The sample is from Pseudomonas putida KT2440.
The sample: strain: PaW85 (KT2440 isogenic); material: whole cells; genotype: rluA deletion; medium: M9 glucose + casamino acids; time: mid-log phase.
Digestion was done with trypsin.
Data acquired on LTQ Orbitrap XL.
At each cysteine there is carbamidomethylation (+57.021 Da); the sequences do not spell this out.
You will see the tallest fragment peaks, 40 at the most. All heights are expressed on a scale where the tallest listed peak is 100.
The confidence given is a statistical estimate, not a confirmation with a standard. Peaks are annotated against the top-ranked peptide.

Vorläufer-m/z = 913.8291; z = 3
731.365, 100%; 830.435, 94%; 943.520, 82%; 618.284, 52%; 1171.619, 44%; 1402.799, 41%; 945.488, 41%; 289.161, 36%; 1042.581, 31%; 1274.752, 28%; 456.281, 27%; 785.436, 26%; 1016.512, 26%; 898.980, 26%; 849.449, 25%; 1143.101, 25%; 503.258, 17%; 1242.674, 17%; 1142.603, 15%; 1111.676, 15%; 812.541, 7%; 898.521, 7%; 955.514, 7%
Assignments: 289.161 (y2 +NR), 503.258 (y4 +VD), 618.284 (y5 +D), 731.365 (y6 +L), 830.435 (y7 +V), 943.520 (y8 +L), 1042.581 (y9 +V), 1171.619 (y10 +E), 1142.603 (y20 2+), 456.281 (b4), 785.436 (b7 +TDI), 898.521 (b8 +L), 849.449 (b15 2+), 898.980 (b16 2+ +V), 955.514 (b17 2+ +L), 1143.101 (y20 2+ iso1)
Best match: VEKVTDILKEGQEVEVLVLDVDNR
Posterior probability: 90%
Not ruled out: none
Molecular formula: C119H203N31O42; Theoretical neutral mass: 2738.4702 Da; Organism: Pseudomonas putida; Stretches of unproven order: V1-V4, T5-I7, K9-V14, V21-D22, N23-R24